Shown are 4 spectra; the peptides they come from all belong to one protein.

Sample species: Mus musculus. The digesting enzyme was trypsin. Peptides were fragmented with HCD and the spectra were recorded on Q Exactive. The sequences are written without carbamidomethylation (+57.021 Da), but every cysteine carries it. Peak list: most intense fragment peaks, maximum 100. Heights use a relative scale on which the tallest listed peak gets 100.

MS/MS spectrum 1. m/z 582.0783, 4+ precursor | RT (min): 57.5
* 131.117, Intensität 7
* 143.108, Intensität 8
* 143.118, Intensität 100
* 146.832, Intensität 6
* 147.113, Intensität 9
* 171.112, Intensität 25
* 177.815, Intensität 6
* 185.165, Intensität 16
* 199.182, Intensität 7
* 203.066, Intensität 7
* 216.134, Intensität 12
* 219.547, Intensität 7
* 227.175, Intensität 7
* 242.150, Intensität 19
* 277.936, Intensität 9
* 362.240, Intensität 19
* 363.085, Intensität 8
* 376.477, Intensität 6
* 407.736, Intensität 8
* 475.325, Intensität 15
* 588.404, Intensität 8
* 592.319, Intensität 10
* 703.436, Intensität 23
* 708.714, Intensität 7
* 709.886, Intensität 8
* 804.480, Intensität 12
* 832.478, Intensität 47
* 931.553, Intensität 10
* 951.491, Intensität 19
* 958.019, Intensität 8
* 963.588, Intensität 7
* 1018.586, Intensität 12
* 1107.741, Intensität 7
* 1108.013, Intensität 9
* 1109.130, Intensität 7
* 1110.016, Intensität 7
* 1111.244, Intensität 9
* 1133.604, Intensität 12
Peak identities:
147.113: y1 +K
362.240: y3 +SK
475.325: y4 +L
588.404: y5 +I
703.436: y6 +D
832.478: y7 +E
931.553: y8 +V
1018.586: y9 +S
1133.604: y10 +D
171.112: b2 +GL
407.736: y7-H2O^2
143.118: a2
199.182: int LL-CO
203.066: int DS
216.134: int SK
227.175: int LL
242.150: int LQ
Candidates:
1) GLLQNVHLVFADSVEDILSKK [secure]

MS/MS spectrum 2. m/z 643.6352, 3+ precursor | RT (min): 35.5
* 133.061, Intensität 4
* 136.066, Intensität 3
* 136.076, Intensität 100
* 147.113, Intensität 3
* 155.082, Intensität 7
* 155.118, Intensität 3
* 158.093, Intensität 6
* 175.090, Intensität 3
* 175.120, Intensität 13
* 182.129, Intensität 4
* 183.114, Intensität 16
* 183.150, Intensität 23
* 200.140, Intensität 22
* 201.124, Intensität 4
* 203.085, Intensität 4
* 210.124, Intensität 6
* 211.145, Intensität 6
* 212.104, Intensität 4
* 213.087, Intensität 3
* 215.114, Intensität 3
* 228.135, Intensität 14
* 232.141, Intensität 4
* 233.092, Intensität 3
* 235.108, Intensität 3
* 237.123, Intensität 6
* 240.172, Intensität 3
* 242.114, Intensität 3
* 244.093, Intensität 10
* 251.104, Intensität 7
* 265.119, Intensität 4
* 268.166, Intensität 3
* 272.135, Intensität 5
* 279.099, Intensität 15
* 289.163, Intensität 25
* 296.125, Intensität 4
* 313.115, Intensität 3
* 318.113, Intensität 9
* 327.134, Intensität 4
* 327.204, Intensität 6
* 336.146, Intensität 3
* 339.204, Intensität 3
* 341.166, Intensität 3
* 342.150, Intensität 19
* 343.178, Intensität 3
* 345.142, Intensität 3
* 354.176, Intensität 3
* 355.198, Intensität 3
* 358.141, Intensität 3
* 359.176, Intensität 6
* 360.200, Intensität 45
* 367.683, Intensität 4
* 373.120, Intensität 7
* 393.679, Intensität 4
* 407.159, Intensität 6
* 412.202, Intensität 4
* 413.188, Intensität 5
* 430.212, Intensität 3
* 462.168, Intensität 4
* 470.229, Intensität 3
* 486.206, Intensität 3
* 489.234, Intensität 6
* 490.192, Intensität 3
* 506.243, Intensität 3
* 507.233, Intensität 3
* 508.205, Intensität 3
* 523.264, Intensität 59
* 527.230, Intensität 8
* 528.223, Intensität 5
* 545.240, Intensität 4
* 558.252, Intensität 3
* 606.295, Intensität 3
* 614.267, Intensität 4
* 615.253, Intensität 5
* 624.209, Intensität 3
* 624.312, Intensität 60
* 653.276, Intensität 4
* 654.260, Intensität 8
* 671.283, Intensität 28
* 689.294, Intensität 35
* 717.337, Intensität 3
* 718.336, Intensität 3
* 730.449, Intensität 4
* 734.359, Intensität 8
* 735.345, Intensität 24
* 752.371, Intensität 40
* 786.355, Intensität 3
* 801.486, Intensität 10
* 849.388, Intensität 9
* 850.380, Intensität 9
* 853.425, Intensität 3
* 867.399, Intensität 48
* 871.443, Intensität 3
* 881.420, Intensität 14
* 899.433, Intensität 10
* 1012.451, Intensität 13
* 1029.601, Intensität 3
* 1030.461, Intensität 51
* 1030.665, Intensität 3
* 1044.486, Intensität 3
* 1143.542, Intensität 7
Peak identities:
175.120: y1 +R
232.141: y2 +G
289.163: y3 +G
360.200: y4 +A
523.264: y5 +Y
624.312: y6 +T
752.371: y7 +Q
867.399: y8 +D
1030.461: y9 +Y
1143.542: y10 +I
228.135: b2 +QV
359.176: b3 +M
430.212: b4 +A
545.240: b5 +D
689.294: b7 +SG
899.433: b9 +PI
158.093: y1-NH3
215.114: y2-NH3
272.135: y3-NH3
606.295: y6-H2O
734.359: y7-H2O
735.345: y7-NH3
367.683: y7-H2O^2
849.388: y8-H2O
1012.451: y9-H2O
210.124: b2-H2O
341.166: b3-H2O
342.150: b3-NH3
412.202: b4-H2O
413.188: b4-NH3
527.230: b5-H2O
614.267: b6-H2O
671.283: b7-H2O
881.420: b9-H2O
1044.486: b10-H2O
200.140: a2
871.443: a9
155.082: int GP
175.090: int MA-CO
183.150: int PI-CO
203.085: int MA
211.145: int PI
235.108: int YA
237.123: int TY-CO
242.114: int SGP
244.093: int DQ
251.104: int YD-CO
265.119: int TY
268.166: int GPI
279.099: int YD
318.113: int MAD
327.134: int DQT-H2O
345.142: int DQT
355.198: int SGPI
407.159: int YDQ
489.234: int PIYD
508.205: int YDQT
136.076: imm(Y)
Candidates:
1) QVMADSGPIYDQTYAGGR [secure]

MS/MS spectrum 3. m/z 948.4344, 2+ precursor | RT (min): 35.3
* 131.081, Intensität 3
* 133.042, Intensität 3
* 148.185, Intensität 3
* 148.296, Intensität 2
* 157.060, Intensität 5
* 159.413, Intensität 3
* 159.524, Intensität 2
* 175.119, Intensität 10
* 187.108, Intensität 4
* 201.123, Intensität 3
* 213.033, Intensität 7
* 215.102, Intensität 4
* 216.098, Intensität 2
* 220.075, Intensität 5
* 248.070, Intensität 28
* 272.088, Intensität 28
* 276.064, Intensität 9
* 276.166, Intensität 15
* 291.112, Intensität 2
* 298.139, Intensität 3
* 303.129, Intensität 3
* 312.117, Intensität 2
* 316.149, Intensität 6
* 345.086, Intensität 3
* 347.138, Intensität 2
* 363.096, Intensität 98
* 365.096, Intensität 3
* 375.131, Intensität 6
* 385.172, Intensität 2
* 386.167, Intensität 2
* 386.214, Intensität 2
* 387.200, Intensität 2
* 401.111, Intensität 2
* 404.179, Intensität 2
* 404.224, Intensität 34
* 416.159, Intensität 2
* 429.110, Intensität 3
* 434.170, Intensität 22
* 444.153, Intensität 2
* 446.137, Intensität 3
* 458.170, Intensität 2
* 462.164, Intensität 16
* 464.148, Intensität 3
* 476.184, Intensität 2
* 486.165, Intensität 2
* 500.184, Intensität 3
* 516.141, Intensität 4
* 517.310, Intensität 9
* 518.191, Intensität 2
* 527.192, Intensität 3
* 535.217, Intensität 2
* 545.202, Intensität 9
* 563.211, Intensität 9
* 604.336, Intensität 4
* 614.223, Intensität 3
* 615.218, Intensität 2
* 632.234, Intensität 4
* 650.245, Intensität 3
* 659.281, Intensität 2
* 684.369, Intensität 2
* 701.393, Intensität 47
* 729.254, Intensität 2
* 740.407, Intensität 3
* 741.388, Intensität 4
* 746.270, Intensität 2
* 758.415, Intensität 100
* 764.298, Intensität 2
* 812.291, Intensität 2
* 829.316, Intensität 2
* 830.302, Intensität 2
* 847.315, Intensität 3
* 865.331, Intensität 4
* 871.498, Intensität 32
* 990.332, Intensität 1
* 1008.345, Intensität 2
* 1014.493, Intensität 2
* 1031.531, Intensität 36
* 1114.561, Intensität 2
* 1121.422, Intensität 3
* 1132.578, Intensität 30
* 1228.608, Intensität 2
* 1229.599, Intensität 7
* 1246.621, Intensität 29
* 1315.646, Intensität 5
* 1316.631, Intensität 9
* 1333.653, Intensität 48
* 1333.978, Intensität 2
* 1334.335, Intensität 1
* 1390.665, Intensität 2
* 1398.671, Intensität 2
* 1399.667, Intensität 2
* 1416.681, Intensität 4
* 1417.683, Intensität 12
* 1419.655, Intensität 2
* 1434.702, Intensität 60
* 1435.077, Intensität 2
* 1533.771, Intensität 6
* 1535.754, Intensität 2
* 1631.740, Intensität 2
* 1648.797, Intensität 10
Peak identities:
175.119: y1 +R
276.166: y2 +T
404.224: y3 +Q
517.310: y4 +I
604.336: y5 +S
701.393: y6 +P
758.415: y7 +G
871.498: y8 +L
1031.531: y9 +C
1132.578: y10 +T
1246.621: y11 +N
1333.653: y12 +S
1434.702: y13 +T
1533.771: y14 +V
1648.797: y15 +D
248.070: b2 +SC
363.096: b3 +D
462.164: b4 +V
563.211: b5 +T
650.245: b6 +S
865.331: b8 +NT
386.214: y3-H2O
387.200: y3-NH3
684.369: y6-NH3
740.407: y7-H2O
741.388: y7-NH3
1114.561: y10-H2O
1228.608: y11-H2O
1229.599: y11-NH3
1315.646: y12-H2O
1316.631: y12-NH3
1416.681: y13-H2O
1417.683: y13-NH3
345.086: b3-H2O
444.153: b4-H2O
545.202: b5-H2O
632.234: b6-H2O
746.270: b7-H2O
1008.345: b9-NH3
1121.422: b10-NH3
220.075: a2
434.170: a4
535.217: a5
187.108: int DV-CO
201.123: int VT
215.102: int DV
216.098: int NT
276.064: int CD
298.139: int DVT-H2O
303.129: int TSN
316.149: int DVT
375.131: int CDV
404.179: int TSNT
476.184: int CDVT
133.042: imm(C(cam))
Candidates:
1) SCDVTSNTCLGPSIQTR [secure]

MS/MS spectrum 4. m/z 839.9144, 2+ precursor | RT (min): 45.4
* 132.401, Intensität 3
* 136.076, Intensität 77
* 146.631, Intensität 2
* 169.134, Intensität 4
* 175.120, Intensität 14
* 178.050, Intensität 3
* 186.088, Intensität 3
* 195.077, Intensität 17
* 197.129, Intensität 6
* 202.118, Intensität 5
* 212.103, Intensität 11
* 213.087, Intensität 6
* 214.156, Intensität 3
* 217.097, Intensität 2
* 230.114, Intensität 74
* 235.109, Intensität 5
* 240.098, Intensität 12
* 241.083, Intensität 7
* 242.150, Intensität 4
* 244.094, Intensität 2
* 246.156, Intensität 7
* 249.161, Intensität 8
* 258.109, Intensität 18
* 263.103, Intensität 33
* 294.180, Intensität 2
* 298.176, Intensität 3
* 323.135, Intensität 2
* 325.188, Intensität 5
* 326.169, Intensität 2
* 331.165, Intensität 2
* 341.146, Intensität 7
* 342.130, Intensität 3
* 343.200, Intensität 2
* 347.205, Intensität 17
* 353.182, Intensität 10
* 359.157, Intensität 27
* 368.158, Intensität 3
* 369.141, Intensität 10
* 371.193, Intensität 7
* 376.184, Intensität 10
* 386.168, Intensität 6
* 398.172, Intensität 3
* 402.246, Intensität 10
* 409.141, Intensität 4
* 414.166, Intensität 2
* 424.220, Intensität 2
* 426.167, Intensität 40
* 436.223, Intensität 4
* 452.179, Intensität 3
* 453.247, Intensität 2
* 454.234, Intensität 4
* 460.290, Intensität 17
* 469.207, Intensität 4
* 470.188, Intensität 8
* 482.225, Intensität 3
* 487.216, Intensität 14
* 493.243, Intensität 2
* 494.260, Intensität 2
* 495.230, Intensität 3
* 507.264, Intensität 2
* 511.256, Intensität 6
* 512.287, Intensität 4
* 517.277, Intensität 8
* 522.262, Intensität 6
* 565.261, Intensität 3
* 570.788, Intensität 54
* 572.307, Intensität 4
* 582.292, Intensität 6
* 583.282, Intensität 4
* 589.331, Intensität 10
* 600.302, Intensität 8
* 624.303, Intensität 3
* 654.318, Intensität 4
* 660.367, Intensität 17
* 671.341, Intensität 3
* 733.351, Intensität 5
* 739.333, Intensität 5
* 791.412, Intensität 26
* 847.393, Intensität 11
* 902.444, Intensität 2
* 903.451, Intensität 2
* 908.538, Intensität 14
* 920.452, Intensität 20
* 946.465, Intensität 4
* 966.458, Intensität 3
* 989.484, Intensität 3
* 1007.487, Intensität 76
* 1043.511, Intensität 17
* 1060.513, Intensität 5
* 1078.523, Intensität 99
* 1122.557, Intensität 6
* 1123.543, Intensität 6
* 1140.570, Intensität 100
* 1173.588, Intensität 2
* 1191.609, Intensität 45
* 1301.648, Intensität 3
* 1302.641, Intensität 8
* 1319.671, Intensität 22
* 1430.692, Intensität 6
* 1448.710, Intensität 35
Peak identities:
175.120: y1 +R
402.246: y3 +LN
517.277: y4 +D
847.393: y7 +NTD
1043.511: y9 +PV
522.262: y9^2
1140.570: y10 +P
570.788: y10^2
263.103: b2 +FD
426.167: b3 +Y
733.351: b6 +IPP
946.465: b8 +VN
1122.557: y10-H2O
1123.543: y10-NH3
235.109: a2
398.172: a3
294.180: int PPV
624.303: int PPVNTD
136.076: imm(Y)
Candidates:
1) FDYIPPVNTDDLNR [secure]
Likely also present: TQEQLASEMAELTAR, charge 2, m/z 839.41; its peaks: b2 230.114, y2 246.156, y3 347.205, b3 359.157, y4 460.290, b4 487.216, y5 589.331, b5 600.302, y6 660.367, b6 671.341, y7 791.412, y8 920.452, y9 1007.487, y10 1078.523, y11 1191.609, y12 1319.671, y13 1448.710

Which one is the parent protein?
Thrombospondin-2 (Thbs2, Q03350).

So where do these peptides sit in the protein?
FDYIPPVNTDDLNR (60-73), GLLQNVHLVFADSVEDILSKK (204-224), SCDVTSNTCLGPSIQTR (407-423), QVMADSGPIYDQTYAGGR (1132-1149).

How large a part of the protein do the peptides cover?
In residues: 70 of 1172, or 6%.